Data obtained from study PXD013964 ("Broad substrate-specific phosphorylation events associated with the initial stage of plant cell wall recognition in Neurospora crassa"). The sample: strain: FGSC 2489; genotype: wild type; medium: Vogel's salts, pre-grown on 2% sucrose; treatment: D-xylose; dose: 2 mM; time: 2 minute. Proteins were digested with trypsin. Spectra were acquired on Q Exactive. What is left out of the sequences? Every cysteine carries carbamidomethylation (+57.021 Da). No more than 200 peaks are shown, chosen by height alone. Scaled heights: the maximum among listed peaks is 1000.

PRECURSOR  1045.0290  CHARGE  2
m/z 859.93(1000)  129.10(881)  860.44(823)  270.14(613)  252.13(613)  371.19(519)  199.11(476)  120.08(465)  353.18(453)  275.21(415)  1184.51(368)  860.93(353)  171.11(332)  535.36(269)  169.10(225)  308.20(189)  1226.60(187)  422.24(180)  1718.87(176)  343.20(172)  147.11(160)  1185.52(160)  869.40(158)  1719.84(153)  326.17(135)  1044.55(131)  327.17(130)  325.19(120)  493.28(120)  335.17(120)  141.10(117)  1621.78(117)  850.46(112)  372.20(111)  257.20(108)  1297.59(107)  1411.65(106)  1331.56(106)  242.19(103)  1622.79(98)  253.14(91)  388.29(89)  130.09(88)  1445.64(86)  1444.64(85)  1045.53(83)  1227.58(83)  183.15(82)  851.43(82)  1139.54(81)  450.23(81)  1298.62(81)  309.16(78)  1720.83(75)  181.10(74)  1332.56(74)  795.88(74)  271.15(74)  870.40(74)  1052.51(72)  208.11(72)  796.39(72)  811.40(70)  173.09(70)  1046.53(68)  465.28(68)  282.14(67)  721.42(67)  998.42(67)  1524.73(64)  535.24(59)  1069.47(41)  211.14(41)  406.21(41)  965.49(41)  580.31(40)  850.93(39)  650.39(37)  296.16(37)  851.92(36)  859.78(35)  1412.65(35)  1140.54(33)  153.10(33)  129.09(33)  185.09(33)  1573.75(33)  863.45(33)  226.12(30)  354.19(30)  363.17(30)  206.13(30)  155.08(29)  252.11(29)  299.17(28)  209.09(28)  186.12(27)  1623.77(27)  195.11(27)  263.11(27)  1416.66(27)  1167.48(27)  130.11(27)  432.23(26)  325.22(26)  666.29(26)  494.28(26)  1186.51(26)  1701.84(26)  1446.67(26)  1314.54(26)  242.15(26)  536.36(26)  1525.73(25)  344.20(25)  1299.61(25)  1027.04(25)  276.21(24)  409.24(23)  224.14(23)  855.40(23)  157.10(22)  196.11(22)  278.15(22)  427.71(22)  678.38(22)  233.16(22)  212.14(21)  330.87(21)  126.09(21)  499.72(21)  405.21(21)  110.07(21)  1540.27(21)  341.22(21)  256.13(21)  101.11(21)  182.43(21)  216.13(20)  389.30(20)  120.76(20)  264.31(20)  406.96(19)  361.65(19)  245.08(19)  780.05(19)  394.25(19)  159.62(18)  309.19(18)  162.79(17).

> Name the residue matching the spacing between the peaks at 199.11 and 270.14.
The match is alanine (A): gap 71.03, residue mass 71.04.

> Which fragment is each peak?
147.11: y1+ +K
275.21: y2+ +K
388.29: y3+ +I
535.36: y4+ +F
650.39: y5+ +D
721.42: y6+ +A
850.46: y7+ +E
965.49: y8+ +D
1052.51: y9+ +S
1139.54: y10+ +S
1226.60: y11+ +S
1411.65: y13+ +NA
1524.73: y14+ +I
1621.78: y15+ +P
811.40: y15++
1718.87: y16+ +P
859.93: y16++
199.11: b2+ +TP
270.14: b3+ +A
371.19: b4+ +T
678.38: b7+ +PPI
863.45: b9+ +NA
129.10: y1-H2O+
130.09: y1-NH3+
257.20: y2-H2O+
1701.84: y16-NH3+
850.93: y16-H2O++
851.43: y16-NH3++
181.10: b2-H2O+
252.13: b3-H2O+
353.18: b4-H2O+
450.23: b5-H2O+
171.11: a2+
242.15: a3+
343.20: a4+
141.10: int(PA-CO)
155.08: int(AT-H2O)
169.10: int(PA)
173.09: int(AT)
183.15: int(PI-CO)
195.11: int(PP)
211.14: int(PI)
242.19: int(IK)
245.08: int(DE)
263.11: int(DF)
278.15: int(TPP-H2O)
296.16: int(TPP)
299.17: int(INA)
308.20: int(PPI)
325.19: int(PIN)
409.24: int(TPPI)
422.24: int(PPIN)
493.28: int(PPINA)
580.31: int(PPINAS)
101.11: imm K
120.08: imm F
130.11: y1-H2O+ isotope
253.14: b3-H2O+ isotope
271.15: b3+ isotope
276.21: y2+ isotope
344.20: a4+ isotope
354.19: b4-H2O+ isotope
372.20: b4+ isotope
389.30: y3+ isotope
494.28: int(PPINA) isotope
860.44: y16++ isotope
860.93: y16++ 2nd isotope
1140.54: y10+ isotope
1412.65: y13+ isotope
1525.73: y14+ isotope
1622.79: y15+ isotope

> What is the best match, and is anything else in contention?
TPATPPINASSSDEADFIKK
Chance of being right: 0.99
Lower-ranked matches: none

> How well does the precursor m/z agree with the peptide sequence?
The deviation from the calculated m/z of 1045.0260 is +2.8 ppm.